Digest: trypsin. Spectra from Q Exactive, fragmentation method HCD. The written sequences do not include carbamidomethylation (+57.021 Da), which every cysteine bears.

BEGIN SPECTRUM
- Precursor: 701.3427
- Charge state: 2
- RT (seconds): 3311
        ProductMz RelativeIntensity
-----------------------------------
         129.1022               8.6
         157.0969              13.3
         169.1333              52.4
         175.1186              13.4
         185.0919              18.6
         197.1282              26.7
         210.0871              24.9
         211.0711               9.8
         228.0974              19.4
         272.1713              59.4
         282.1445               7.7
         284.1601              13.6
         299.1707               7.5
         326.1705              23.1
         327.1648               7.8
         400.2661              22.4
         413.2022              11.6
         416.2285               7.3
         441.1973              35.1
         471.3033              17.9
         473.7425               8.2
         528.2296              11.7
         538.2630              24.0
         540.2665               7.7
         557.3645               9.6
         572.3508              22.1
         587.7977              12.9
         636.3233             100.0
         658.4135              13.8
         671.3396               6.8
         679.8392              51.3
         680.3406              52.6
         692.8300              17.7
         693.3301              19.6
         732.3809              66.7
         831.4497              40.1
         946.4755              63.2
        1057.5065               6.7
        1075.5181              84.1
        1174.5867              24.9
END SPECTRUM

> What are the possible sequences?
(+43.01)-SPVEDVCTAKPR, 85%

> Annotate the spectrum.
169.1333 [int PV-CO], 175.1186 [y1], 197.1282 [int PV], 210.0871 [b2-H2O], 228.0974 [b2], 272.1713 [y2], 299.1707 [a3], 326.1705 [int PVE], 327.1648 [b3], 400.2661 [y3], 416.2285 [y7^2], 441.1973 [int PVED], 471.3033 [y4], 473.7425 [y8^2], 538.2630 [y9^2], 540.2665 [int PVEDV], 572.3508 [y5], 587.7977 [y10^2], 636.3233 [y11^2], 692.8300 [parent-NH3^2], 693.3301 [parent-NH3^2 iso1], 732.3809 [y6], 831.4497 [y7], 946.4755 [y8], 1057.5065 [y9-H2O], 1075.5181 [y9], 1174.5867 [y10]

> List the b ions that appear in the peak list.
b2 and b3.

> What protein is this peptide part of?
Antithrombin-III (SERPINC1, P41361, Bos taurus), residues 35 to 46.

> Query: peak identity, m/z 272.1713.
m/z 272.1713 is assigned as y2, that is, the last 2 residues (PR), charge 1+.